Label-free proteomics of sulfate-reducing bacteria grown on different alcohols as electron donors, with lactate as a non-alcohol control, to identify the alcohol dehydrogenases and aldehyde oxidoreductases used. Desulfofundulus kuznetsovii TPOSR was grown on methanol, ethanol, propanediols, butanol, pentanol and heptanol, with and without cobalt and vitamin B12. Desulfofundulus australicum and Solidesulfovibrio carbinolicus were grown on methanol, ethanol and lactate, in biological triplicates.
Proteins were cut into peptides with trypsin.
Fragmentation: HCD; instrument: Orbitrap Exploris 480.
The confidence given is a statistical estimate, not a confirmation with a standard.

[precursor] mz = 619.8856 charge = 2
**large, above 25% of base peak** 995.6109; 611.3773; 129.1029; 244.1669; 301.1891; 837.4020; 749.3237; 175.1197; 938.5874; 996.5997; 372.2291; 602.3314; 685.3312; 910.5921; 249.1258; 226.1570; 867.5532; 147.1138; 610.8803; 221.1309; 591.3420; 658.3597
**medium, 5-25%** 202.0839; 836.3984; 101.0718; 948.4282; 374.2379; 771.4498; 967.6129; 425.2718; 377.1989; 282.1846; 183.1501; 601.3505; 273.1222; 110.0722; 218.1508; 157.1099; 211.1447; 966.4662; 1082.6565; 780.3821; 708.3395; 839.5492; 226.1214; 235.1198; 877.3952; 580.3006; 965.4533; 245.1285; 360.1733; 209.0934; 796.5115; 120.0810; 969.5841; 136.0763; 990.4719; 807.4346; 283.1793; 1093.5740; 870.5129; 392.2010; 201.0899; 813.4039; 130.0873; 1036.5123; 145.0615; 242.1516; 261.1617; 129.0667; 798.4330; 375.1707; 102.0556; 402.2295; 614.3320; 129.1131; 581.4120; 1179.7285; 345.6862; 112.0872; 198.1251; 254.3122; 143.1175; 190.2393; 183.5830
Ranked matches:
- RIVVIGGTAAGPK (prob. 99%)
Molecular formula: C55H99N17O15; Precursor error: +4.8 ppm; Matched intensity: 46%; Cleavages seen: 10 of 12; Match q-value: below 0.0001; Protein: Pyridine nucleotide-disulfide oxidoreductase (C3Y92_12115, A0A4P6HL50); Location: 5-17; Precursor neutral mass: 1237.757 Da; Residues whose order the peaks leave open: G6-T8
Interpreted peaks: b11 (995.61); precursor-NH3²⁺ (611.38); y1-H2O (129.10); y2 (244.17); y3 (301.19); b10 (938.59); y4 (372.23); a10 (910.59); y2-H2O (226.16); b9 (867.55); y1 (147.11); precursor-H2O²⁺ (610.88); y8 (658.36); y9 (771.45); a11 (967.61); b9-H2O²⁺ (425.27); y12 (1082.66); a9 (839.55); AGP internal (226.12); b8 (796.51); y11 (969.58); y3-H2O (283.18); y10 (870.51); y1-NH3 (130.09); a1 (129.11); b5 (581.41); imm. R-NH3 (112.09)